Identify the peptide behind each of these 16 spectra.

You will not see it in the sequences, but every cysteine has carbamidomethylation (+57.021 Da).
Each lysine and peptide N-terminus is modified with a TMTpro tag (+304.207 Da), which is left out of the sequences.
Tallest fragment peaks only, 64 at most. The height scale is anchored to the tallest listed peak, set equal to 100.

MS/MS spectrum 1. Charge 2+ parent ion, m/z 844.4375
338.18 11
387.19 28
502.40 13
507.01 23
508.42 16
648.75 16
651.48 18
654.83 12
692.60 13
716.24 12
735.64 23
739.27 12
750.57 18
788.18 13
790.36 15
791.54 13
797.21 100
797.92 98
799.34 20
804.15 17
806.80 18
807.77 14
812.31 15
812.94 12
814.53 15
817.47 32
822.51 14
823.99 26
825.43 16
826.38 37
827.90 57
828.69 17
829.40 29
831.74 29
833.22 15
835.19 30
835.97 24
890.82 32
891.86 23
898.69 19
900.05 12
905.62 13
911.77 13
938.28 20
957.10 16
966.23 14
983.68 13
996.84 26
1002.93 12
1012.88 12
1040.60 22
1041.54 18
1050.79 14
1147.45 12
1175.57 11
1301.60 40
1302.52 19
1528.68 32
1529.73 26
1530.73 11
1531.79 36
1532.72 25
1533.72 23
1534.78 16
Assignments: 387.19 y(3) +VLR, 502.40 y(4) +D, 790.36 y(6) +CQ, 735.64 b(4), 898.69 b(5) +Y, 1301.60 b(8) +CQD, 1040.60 y(8) or b(6)-H2O, 1302.52 b(8) iso1
Ranked matches:
* TIESYCQDVLR [0.90]
Modifications: only the fixed ones
Precursor mass error: +1.9 ppm
Protein: Guanine nucleotide-binding protein-like 3-like protein (GNL3L, Q9NVN8)

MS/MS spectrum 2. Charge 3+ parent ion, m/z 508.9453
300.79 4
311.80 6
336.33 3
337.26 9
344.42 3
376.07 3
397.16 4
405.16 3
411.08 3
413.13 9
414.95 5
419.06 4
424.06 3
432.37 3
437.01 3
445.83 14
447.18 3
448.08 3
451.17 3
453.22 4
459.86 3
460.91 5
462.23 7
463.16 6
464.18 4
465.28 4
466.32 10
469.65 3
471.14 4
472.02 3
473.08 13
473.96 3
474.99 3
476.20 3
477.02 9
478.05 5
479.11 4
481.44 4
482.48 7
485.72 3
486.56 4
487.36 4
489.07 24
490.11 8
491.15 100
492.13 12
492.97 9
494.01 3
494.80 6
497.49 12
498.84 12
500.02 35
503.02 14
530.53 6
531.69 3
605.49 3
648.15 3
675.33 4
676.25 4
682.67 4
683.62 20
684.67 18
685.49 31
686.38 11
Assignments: 466.32 y(4), 503.02 p-H2O(3+)
Ranked matches:
* ASHSSERPPPR [0.90]
Modifications: only the fixed ones
Precursor mass error: +0.7 ppm
Protein: Protein transport protein Sec16A (SEC16A, O15027)

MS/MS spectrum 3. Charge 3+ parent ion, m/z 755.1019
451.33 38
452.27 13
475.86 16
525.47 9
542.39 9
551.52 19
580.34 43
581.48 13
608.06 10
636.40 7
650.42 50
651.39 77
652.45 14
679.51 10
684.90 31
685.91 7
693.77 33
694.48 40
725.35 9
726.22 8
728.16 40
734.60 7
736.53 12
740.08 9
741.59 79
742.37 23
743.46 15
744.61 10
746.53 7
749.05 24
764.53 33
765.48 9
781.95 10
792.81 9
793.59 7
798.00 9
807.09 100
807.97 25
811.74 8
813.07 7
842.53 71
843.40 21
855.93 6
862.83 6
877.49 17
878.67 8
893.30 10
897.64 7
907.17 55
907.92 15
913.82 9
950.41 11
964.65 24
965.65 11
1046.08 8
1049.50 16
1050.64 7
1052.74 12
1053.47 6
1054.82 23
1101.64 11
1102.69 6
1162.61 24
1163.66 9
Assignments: 451.33 y(1) +K, 580.34 y(2) +E, 651.39 y(3) +A, 764.53 y(4) +L, 877.49 y(5) +L, 964.65 y(6) +S, 1101.64 y(7) +H, 551.52 y(7)(2+), 608.06 y(8)(2+) +I, 725.35 b(4), 950.41 b(7) +PGA, 1049.50 b(8) +V, 525.47 b(8)(2+), 1162.61 b(9) +I, 650.42 b(10)(2+) +H, 693.77 b(11)(2+) +S, 807.09 b(13)(2+) +LL, 907.17 b(15)(2+) +AE, 746.53 y(4)-H2O, 897.64 y(15)-H2O(2+), 684.90 b(11)-H2O(2+), 741.59 b(12)-H2O(2+), 749.05 p-H2O(3+), 581.48 y(2) iso1, 652.45 y(3) iso1, 765.48 y(4) iso1, 878.67 y(5) iso1, 965.65 y(6) iso1, 1050.64 b(8) iso1, 1102.69 y(7) iso1, 1163.66 b(9) iso1
Ranked matches:
* FESGPGAVIHSLLAEK [0.98]
Modifications: only the fixed ones
Precursor mass error: -1.3 ppm
Protein: Bridge-like lipid transfer protein family member 3B (BLTP3B, A0JNW5)

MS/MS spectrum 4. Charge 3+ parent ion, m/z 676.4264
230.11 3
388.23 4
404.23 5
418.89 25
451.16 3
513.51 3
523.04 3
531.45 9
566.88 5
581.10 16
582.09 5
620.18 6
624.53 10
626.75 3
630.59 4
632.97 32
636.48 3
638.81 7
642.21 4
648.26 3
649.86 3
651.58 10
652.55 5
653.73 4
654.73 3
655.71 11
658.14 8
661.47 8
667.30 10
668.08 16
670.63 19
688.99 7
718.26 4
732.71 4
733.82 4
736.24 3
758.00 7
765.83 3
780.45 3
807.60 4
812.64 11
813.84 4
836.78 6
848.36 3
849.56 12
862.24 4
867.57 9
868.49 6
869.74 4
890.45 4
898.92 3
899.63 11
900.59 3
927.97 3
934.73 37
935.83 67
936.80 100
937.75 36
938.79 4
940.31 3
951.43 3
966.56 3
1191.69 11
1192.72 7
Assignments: 651.58 y(3) +SKL, 780.45 y(4) +E, 867.57 y(5) +S, 966.56 y(6) +V, 1191.69 y(8) +PQ, 812.64 y(9)(2+) +K, 404.23 b(1) +V, 836.78 b(2) +K, 418.89 b(2)(2+), 531.45 b(4)(2+) +PQ, 581.10 b(5)(2+) +V, 624.53 b(6)(2+) +S, 688.99 b(7)(2+) +E, 732.71 b(8)(2+) +S, 632.97 b(9)(3+) +K, 849.56 y(5)-H2O, 670.63 p-H2O(3+), 652.55 y(3) iso1, 868.49 y(5) iso1, 1192.72 y(8) iso1
Ranked matches:
* VKPQVSESKL [0.99]
Modifications: only the fixed ones
Precursor mass error: -1.7 ppm
Protein: Acyl-coenzyme A thioesterase 8 (ACOT8, O14734)

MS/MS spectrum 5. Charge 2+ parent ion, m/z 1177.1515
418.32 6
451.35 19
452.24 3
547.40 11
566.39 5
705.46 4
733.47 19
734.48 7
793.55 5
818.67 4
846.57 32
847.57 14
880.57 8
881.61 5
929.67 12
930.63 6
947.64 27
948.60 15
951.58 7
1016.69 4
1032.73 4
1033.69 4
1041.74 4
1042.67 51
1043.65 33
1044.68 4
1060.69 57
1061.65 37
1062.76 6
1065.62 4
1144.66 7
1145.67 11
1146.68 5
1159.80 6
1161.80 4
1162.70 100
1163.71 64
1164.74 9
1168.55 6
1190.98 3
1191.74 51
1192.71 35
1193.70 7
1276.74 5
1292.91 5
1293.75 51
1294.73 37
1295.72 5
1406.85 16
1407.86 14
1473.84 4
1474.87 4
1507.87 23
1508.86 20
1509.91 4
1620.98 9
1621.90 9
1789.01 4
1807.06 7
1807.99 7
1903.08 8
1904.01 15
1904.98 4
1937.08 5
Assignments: 451.35 y(1) +K, 566.39 y(2) +D, 793.55 y(4) +NL, 880.57 y(5) +S, 951.58 y(6) +A, 1065.62 y(7) +N, 1162.70 y(8) +P, 1293.75 y(9) +M, 1406.85 y(10) +L, 1507.87 y(11) +T, 1620.98 y(12) +L, 1807.06 y(13) +W, 418.32 b(1) +L, 547.40 b(2) +E, 733.47 b(3) +W, 846.57 b(4) +L, 947.64 b(5) +T, 1060.69 b(6) +L, 1191.74 b(7) +M, 1473.84 b(10) +PNA, 1903.08 b(14), 1144.66 y(8)-H2O, 1145.67 y(8)-NH3, 1276.74 y(9)-NH3, 1789.01 y(13)-H2O, 929.67 b(5)-H2O, 1042.67 b(6)-H2O, 705.46 a(3), 818.67 a(4), 1032.73 a(6), 452.24 y(1) iso1, 734.48 b(3) iso1, 847.57 b(4) iso1, 881.61 y(5) iso1, 948.60 b(5) iso1, 1043.65 b(6)-H2O iso1, 1061.65 b(6) iso1, 1146.68 y(8)-NH3 iso1, 1163.71 y(8) iso1, 1192.71 b(7) iso1, 1294.73 y(9) iso1, 1407.86 y(10) iso1, 1474.87 b(10) iso1, 1508.86 y(11) iso1, 1621.90 y(12) iso1, 1807.99 y(13) iso1
Ranked matches:
* LEWLTLMPNASNLDK [0.99]
Modifications: only the fixed ones
Precursor mass error: -5.3 ppm
Protein: Extended synaptotagmin-2 (ESYT2, A0FGR8)

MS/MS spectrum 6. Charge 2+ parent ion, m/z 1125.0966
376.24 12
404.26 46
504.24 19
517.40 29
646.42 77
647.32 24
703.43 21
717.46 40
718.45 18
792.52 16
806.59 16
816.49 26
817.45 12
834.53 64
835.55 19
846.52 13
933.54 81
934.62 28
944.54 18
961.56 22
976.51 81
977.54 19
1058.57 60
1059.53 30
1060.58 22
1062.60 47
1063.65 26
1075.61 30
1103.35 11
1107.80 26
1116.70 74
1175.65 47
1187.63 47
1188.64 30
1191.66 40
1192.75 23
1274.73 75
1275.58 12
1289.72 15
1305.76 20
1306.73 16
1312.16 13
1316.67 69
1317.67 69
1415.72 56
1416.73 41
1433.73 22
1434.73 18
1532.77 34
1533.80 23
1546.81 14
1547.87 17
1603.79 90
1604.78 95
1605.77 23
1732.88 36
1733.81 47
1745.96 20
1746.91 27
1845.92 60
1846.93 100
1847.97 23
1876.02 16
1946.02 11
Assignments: 504.24 y(4), 717.46 y(6) +NV, 944.54 y(8) +QV, 1058.57 y(9) +N, 1187.63 y(10) +E, 1316.67 y(11) +E, 1415.72 y(12) +V, 1546.81 y(13) +M, 1603.79 y(14) +G, 1732.88 y(15) +E, 1845.92 y(16) +L, 404.26 b(1) +V, 517.40 b(2) +L, 646.42 b(3) +E, 703.43 b(4) +G, 834.53 b(5) +M, 933.54 b(6) +V, 1062.60 b(7) +E, 1191.66 b(8) +E, 1305.76 b(9) +N, 1433.73 b(10) +Q, 1532.77 b(11) +V, 1745.96 b(13) +NV, 376.24 a(1), 806.59 a(5), 1946.02 a(15), 816.49 y(7) or b(5)-H2O, 647.32 b(3) iso1, 718.45 y(6) iso1, 835.55 b(5) iso1, 934.62 b(6) iso1, 1059.53 y(9) iso1, 1063.65 b(7) iso1, 1188.64 y(10) iso1, 1192.75 b(8) iso1, 1306.73 b(9) iso1, 1317.67 y(11) iso1, 1416.73 y(12) iso1, 1434.73 b(10) iso1, 1533.80 b(11) iso1, 1604.78 y(14) iso1, 1733.81 y(15) iso1, 1746.91 b(13) iso1
Ranked matches:
* VLEGMVEENQVNVEVTR [0.99]
Modifications: only the fixed ones
Precursor mass error: +4.1 ppm
Protein: Desmoglein-2 (DSG2, Q14126)

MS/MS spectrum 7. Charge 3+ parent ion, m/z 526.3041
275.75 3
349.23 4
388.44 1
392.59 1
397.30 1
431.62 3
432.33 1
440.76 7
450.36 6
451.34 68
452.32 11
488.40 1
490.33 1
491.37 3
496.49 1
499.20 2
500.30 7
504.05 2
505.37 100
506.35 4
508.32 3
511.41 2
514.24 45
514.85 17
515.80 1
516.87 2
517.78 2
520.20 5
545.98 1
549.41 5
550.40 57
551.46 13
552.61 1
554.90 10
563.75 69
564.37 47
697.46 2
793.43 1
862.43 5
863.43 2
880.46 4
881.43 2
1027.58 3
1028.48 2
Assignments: 451.34 y(1) +K, 550.40 y(2) +V, 275.75 y(2)(2+), 349.23 y(3)(2+) +F, 450.36 y(5)(2+) +DS, 793.43 b(6), 880.46 b(7) +S, 440.76 b(7)(2+), 1027.58 b(8) +F, 514.24 b(8)(2+), 563.75 b(9)(2+) +V, 862.43 b(7)-H2O, 505.37 b(8)-H2O(2+), 554.90 b(9)-H2O(2+), 452.32 y(1) iso1, 551.46 y(2) iso1, 863.43 b(7)-H2O iso1, 881.43 b(7) iso1, 1028.48 b(8) iso1
Ranked matches:
* AGGTSDSFVK [0.99]
Modifications: only the fixed ones
Precursor mass error: +9.6 ppm
Protein: Synaptotagmin-like protein 4 (SYTL4, Q96C24)

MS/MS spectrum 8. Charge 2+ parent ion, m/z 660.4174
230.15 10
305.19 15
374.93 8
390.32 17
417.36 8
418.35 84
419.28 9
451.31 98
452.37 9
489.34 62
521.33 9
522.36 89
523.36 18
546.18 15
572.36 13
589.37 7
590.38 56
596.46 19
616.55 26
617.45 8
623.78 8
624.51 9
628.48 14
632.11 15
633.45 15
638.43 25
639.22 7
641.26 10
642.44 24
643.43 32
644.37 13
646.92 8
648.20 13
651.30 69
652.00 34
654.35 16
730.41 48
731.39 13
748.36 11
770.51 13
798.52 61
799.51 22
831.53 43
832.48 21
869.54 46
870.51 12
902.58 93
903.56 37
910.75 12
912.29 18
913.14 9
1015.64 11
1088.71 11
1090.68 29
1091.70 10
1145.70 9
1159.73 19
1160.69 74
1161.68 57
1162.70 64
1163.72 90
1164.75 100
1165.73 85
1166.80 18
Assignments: 451.31 y(1) +K, 522.36 y(2) +A, 730.41 y(4) +AH, 831.53 y(5) +T, 902.58 y(6) +A, 418.35 b(1) +L, 489.34 b(2) +A, 590.38 b(3) +T, 798.52 b(5) +AH, 869.54 b(6) +A, 642.44 y(3)-NH3, 572.36 b(3)-H2O, 643.43 b(4)-H2O, 390.32 a(1), 633.45 a(4), 770.51 a(5), 651.30 p-H2O(2+), 419.28 b(1) iso1, 452.37 y(1) iso1, 523.36 y(2) iso1, 644.37 b(4)-H2O iso1, 731.39 y(4) iso1, 799.51 b(5) iso1, 832.48 y(5) iso1, 870.51 b(6) iso1, 903.56 y(6) iso1
Ranked matches:
* LATAHAK [0.90]
Modifications: only the fixed ones
Precursor mass error: -1.2 ppm
Protein: DNA replication licensing factor MCM3 (MCM3, P25205)

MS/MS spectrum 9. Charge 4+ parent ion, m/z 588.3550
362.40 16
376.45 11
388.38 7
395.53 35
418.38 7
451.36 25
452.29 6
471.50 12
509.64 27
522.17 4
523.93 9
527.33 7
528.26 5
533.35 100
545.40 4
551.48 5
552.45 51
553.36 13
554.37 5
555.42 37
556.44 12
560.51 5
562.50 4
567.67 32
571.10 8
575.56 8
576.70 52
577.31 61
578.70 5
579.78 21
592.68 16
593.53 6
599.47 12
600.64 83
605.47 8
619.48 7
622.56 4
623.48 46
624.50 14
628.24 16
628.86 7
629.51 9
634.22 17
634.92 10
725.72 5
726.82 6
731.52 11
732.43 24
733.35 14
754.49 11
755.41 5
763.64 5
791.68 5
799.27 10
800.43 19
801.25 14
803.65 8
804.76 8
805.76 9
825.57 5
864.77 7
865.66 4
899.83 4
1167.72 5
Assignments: 451.36 y(1) +K, 552.45 y(2) +T, 623.48 y(3) +A, 754.49 y(4) +M, 825.57 y(5) +A, 1167.72 y(8) +PMN, 800.43 y(9)(2+) +K, 599.47 y(11)(3+) +PV, 418.38 b(1) +L, 555.42 b(2) +H, 376.45 b(4)(2+) +PV, 592.68 b(5)(2+) +K, 471.50 b(7)(3+) +PM, 763.64 b(8)(2+) +N, 509.64 b(8)(3+), 799.27 b(9)(2+) +A, 533.35 b(9)(3+), 864.77 b(10)(2+) +M, 576.70 b(10)(3+), 600.64 b(11)(3+) +A, 605.47 y(3)-H2O, 575.56 y(8)-H2O(2+), 452.29 y(1) iso1, 553.36 y(2) iso1, 556.44 b(2) iso1, 755.41 y(4) iso1
Ranked matches:
* LHPVKPMNAMATK [0.99]
Modifications: only the fixed ones
Precursor mass error: +2.7 ppm
Protein: Rab11 family-interacting protein 1 (RAB11FIP1, Q6WKZ4)

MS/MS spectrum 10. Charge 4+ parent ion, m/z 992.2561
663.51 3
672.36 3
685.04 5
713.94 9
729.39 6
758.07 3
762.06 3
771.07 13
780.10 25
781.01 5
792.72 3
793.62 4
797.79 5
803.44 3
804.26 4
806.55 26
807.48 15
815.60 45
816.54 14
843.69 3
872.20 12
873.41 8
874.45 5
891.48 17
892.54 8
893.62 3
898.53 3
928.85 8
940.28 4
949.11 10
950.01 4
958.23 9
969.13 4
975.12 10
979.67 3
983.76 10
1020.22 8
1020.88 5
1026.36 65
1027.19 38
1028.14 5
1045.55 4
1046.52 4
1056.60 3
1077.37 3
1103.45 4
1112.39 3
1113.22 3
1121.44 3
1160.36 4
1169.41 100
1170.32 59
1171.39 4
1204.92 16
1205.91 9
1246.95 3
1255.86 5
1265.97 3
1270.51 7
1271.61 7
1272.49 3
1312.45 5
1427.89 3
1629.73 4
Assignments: 713.94 y(7)(2+), 872.20 y(11)(2+), 1169.41 y(17)(2+), 1204.92 y(18)(2+) +A, 1312.45 y(20)(2+) +NT, 804.26 b(5), 891.48 b(6) +S, 1045.55 b(8) +PG, 672.36 b(12)(2+), 1629.73 b(15) +NTA, 815.60 b(15)(2+), 958.23 b(18)(2+) +PST, 1270.51 b(25)(2+), 949.11 b(18)-H2O(2+), 780.10 b(14)(2+) or y(17)(3+), 1026.36 y(26)(3+) or y(14)(2+), 892.54 b(6) iso1
Ranked matches:
* SHMSGSPGPGGSNTAPSTPVIGGSDKPGMEEK [0.90]
Modifications: only the fixed ones
Precursor mass error: -3.2 ppm
Protein: Extended synaptotagmin-2 (ESYT2, A0FGR8)

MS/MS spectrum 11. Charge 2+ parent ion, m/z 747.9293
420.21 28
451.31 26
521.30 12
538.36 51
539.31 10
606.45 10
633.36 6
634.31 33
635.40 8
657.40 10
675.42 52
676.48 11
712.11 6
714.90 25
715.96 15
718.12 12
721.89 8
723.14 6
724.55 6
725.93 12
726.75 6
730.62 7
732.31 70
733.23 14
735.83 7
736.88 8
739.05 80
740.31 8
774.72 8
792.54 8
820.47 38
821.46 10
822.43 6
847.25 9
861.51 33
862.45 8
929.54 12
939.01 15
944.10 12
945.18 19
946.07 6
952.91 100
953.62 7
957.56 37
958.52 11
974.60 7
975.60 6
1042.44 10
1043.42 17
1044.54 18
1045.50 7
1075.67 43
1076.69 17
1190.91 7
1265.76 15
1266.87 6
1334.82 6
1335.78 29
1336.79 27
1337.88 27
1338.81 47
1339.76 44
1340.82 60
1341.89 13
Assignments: 451.31 y(1) +K, 538.36 y(2) +S, 675.42 y(3) +H, 861.51 y(4) +W, 974.60 y(5) +L, 1075.67 y(6) +T, 420.21 b(1) +D, 521.30 b(2) +T, 634.31 b(3) +L, 820.47 b(4) +W, 957.56 b(5) +H, 1044.54 b(6) +S, 657.40 y(3)-H2O, 606.45 a(3), 929.54 a(5), 739.05 p-H2O(2+), 539.31 y(2) iso1, 635.40 b(3) iso1, 676.48 y(3) iso1, 821.46 b(4) iso1, 862.45 y(4) iso1, 958.52 b(5) iso1, 1045.50 b(6) iso1, 1076.69 y(6) iso1
Ranked matches:
* DTLWHSK [0.99]
Modifications: only the fixed ones
Precursor mass error: -3.1 ppm
Protein: Erbin (ERBIN, Q96RT1)

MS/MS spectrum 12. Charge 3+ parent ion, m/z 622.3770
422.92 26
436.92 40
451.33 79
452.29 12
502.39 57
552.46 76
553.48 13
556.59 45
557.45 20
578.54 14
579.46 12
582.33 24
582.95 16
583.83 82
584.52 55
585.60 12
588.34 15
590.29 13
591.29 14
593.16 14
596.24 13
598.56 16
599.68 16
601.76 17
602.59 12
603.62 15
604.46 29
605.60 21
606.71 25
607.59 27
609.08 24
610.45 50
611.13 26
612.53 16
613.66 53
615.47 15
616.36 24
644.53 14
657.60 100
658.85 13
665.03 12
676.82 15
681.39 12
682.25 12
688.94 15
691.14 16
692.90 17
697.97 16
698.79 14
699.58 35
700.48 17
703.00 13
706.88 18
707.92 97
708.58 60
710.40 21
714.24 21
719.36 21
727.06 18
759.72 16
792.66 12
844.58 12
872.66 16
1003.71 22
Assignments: 451.33 y(1) +K, 552.46 y(2) +T, 699.58 y(3) +F, 610.45 y(7)(2+), 872.66 b(5), 436.92 b(5)(2+), 1003.71 b(6) +M, 502.39 b(6)(2+), 583.83 b(7)(2+) +Y, 657.60 b(8)(2+) +F, 707.92 b(9)(2+) +T, 452.29 y(1) iso1, 553.48 y(2) iso1, 700.48 y(3) iso1
Ranked matches:
* VLELLMYFTK [0.99]
Modifications: only the fixed ones
Precursor mass error: +3.3 ppm
Protein: Nipped-B-like protein (NIPBL, Q6KC79)

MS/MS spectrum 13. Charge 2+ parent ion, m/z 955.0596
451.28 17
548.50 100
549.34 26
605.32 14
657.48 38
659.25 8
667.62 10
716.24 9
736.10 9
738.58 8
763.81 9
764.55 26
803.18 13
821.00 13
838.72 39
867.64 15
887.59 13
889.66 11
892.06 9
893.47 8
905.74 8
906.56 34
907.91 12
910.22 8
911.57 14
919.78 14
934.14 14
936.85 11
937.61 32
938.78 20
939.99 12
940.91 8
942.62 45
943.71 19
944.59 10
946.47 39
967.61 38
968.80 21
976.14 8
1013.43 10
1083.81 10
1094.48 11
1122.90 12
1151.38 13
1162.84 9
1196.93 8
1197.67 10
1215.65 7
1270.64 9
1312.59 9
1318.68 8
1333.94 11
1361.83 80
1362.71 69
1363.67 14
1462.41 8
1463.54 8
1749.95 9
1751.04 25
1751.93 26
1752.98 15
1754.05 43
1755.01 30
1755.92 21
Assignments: 451.28 y(1) +K, 548.50 y(2) +P, 942.62 y(5) +PCH, 838.72 b(2) +TK, 967.61 b(3) +E, 1361.83 b(6) +PCH, 667.62 y(3)-H2O, 1196.93 a(5), 946.47 p-H2O(2+), 549.34 y(2) iso1, 943.71 y(5) iso1, 968.80 b(3) iso1, 1362.71 b(6) iso1
Ranked matches:
* TKEPCHPK [0.90]
Modifications: only the fixed ones
Precursor mass error: -1.4 ppm

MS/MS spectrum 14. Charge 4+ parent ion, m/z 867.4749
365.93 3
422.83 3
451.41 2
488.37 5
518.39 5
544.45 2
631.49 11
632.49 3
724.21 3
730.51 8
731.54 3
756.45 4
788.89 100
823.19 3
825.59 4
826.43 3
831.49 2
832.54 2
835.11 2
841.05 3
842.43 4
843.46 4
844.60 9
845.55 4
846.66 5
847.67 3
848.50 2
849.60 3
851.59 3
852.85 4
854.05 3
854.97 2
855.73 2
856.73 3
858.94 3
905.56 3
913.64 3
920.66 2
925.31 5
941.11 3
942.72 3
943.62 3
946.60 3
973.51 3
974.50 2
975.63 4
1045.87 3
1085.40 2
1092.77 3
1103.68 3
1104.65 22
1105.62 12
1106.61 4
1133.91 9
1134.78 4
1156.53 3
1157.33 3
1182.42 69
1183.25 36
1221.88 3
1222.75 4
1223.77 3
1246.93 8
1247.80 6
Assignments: 842.43 y(7), 1133.91 y(18)(2+), 1182.42 y(19)(2+) +P, 788.89 y(19)(3+), 518.39 b(2) +NV, 631.49 b(3) +I, 730.51 b(4) +V, 844.60 b(5) +N, 975.63 b(6) +M, 1104.65 b(7) +E, 632.49 b(3) iso1, 731.54 b(4) iso1, 845.55 b(5) iso1, 1105.62 b(7) iso1
Ranked matches:
* NVIVNMEPPPQTVAELVGKPSHQMSR [0.90]
Modifications: only the fixed ones
Precursor mass error: -0.5 ppm
Protein: Tyrosine-protein phosphatase non-receptor type 13 (PTPN13, Q12923)

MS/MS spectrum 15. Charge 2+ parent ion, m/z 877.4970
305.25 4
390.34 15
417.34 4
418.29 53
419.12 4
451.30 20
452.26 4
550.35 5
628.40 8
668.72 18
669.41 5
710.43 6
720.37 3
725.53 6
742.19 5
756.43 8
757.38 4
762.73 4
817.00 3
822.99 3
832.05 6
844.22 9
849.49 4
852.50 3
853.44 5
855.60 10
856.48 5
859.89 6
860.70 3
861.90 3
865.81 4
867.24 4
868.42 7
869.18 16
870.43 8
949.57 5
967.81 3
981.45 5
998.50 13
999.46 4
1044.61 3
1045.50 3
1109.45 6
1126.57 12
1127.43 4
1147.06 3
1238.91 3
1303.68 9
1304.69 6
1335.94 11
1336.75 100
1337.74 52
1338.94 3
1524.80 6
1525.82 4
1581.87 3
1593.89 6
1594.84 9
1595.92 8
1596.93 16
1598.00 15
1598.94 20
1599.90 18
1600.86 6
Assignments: 451.30 y(1) +K, 550.35 y(2) +V, 710.43 y(3) +C, 870.43 y(4) +C, 998.50 y(5) +Q, 1126.57 y(6) +Q, 1336.75 y(8) +PL, 668.72 y(8)(2+), 418.29 b(1) +L, 628.40 b(3) +PL, 756.43 b(4) +Q, 1044.61 b(6) +QC, 1303.68 b(8) +CV, 852.50 y(4)-H2O, 853.44 y(4)-NH3, 981.45 y(5)-NH3, 1109.45 y(6)-NH3, 390.34 a(1), 419.12 b(1) iso1, 452.26 y(1) iso1, 757.38 b(4) iso1, 999.46 y(5) iso1, 1127.43 y(6) iso1, 1304.69 b(8) iso1, 1337.74 y(8) iso1
Ranked matches:
* LPLQQCCVK [0.99]
Modifications: only the fixed ones
Precursor mass error: -4.6 ppm
Protein: Keratinocyte proline-rich protein (KPRP, Q5T749)

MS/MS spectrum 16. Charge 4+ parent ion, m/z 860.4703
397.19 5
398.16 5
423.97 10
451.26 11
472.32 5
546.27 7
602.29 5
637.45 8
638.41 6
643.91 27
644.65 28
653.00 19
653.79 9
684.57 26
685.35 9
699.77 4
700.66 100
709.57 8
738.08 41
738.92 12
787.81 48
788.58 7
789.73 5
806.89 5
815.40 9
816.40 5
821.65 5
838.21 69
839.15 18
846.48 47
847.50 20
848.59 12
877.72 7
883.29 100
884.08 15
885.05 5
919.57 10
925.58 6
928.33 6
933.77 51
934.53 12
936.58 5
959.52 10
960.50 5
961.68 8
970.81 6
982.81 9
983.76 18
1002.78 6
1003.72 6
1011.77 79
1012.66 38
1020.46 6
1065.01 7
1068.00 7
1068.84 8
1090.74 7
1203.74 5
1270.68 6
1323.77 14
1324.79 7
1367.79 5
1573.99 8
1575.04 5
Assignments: 846.48 y(7), 423.97 y(7)(2+), 959.52 y(8) +L, 1270.68 y(11) +PTL, 1367.79 y(12) +P, 684.57 y(12)(2+), 883.29 y(16)(2+), 933.77 y(17)(2+) +T, 982.81 y(18)(2+) +V, 1011.77 y(19)(2+) +G, 1068.00 y(20)(2+) +L, 961.68 b(6), 1090.74 b(7) +E, 1203.74 b(8) +L, 653.00 b(9)(2+) +T, 709.57 b(10)(2+) +L, 738.08 b(11)(2+) +G, 1573.99 b(12) +V, 787.81 b(12)(2+), 838.21 b(13)(2+) +T, 877.72 b(14)-H2O(2+), 970.81 b(16)-H2O(2+), 847.50 y(7) iso1, 960.50 y(8) iso1, 1575.04 b(12) iso1
Ranked matches:
* LLTDTLELTLGVTPEGNPPTLLPSQETER [0.90]
Modifications: only the fixed ones
Precursor mass error: +1.6 ppm
Protein: Isoform 4 of Chaperone Ric-8A (RIC8A, Q9NPQ8-4)

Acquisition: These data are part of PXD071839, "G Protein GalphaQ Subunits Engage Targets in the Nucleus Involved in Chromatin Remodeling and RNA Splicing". The sample is from Homo sapiens. Proximity labeling screen to identify signaling partners of the G protein alpha subunit Galphaq in HEK293A cells using TurboID fused to wild-type or constitutively active (Q209L) Galphaq, with a plasma membrane-targeted TurboID-CaaX as a non-specific control, each in triplicate. Biotinylated proteins were captured by streptavidin and quantified by TMT10plex multiplexed LC-MS/MS. Sample conditions: strain: HEK293A; material: cells; extract: streptavidin pulldown of biotinylated proteins; multiplexed conditions: Galphaq(Q209L)-TurboID, Galphaq(wild type)-TurboID, TurboID-CaaX control. Peptides were produced with trypsin as the protease. Instrument: Orbitrap Fusion, CID. Fragments were measured at unit resolution, so match them within 0.5 m/z.